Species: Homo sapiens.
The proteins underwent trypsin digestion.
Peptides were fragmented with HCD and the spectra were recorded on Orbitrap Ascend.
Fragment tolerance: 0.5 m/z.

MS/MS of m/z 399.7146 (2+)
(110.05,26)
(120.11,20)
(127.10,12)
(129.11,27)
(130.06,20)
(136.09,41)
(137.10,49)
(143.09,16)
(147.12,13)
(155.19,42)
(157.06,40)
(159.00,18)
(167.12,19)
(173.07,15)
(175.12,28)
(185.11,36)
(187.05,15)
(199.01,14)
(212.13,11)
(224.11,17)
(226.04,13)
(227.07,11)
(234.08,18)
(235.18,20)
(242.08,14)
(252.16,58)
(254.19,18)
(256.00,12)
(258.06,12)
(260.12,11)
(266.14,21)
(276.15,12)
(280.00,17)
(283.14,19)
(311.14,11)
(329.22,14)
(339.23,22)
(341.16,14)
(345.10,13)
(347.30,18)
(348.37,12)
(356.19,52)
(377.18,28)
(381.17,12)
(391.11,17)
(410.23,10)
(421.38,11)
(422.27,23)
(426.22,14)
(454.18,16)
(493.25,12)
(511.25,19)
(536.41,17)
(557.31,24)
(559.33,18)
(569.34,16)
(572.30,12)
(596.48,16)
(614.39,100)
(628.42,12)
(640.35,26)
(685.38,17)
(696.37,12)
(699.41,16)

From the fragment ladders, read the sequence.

With m/z 399.7146 and charge 2+, the precursor has a neutral mass of 797.415 Da.

Series: y; read from: C-terminus; start: water plus a proton (19.018):
y ion 155.19: +136.17 = an open gap
y ion 252.16: +96.97 = P
y ion 339.23: +87.07 = S
y ion 410.23: +71.00 = A
y ion 557.31: +147.08 = F
y ion 614.39: +57.08 = G
Interval from the last y ion to the full peptide (MH+): 184.03 = perhaps A + L/I, or P + S (order unknown)

b series, N-terminal end first, starting from the mass of a proton (1.007):
b2 185.11: +184.10 = perhaps A + L/I, or P + S (order unknown)
b3 242.08: +56.97 = G

Partial sequence: (184.10 Da)GFASP(136.17 Da).

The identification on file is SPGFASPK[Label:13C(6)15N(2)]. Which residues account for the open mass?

184.10 = SP (calculated 184.085)
136.17 = K[Label:13C(6)15N(2)] (calculated 136.109)
Peptide mass: 797.416 Da (calculated).

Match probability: 0.99
Fragment matches:
120.11 imm(F)
137.10 y1-H2O
155.19 y1
157.06 a2
167.12 b2-H2O
185.11 b2
224.11 b3-H2O
235.18 y2-NH3
242.08 b3
252.16 y2
339.23 y3
356.19 y7^2
410.23 y4
557.31 y5
614.39 y6